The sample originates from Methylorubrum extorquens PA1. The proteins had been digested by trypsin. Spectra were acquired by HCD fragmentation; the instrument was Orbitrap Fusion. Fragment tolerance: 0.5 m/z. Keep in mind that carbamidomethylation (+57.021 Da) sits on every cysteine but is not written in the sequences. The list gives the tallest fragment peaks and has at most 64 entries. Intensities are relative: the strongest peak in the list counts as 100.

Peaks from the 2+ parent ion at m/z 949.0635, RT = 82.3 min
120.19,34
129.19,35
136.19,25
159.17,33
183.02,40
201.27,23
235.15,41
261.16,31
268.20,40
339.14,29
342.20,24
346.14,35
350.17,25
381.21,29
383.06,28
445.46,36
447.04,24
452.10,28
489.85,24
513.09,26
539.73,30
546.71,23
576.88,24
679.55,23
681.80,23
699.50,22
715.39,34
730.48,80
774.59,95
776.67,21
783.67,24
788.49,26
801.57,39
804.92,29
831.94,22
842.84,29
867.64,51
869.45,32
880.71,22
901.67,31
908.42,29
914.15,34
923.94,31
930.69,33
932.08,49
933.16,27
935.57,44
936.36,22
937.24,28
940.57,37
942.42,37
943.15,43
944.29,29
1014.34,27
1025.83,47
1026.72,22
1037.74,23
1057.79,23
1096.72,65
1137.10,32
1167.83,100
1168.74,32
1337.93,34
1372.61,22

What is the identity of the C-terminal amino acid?
Lysine, i.e. K.

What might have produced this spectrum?
SFDPIGLAAGTPIVIVAKK
Chance of being right: 99%

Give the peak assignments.
y(12) 1167.83
y(16)^2 774.59
b(7) 730.48
y(11) 1096.72
y(8) 867.64
y(10) 1025.83
b(2) 235.15
b(8) 801.57
y(4) 445.46
y(1)-H2O 129.19
imm F 120.19
y(14) 1337.93
y(12) 13C 1168.74
b(3) 350.17
y(10) 13C 1026.72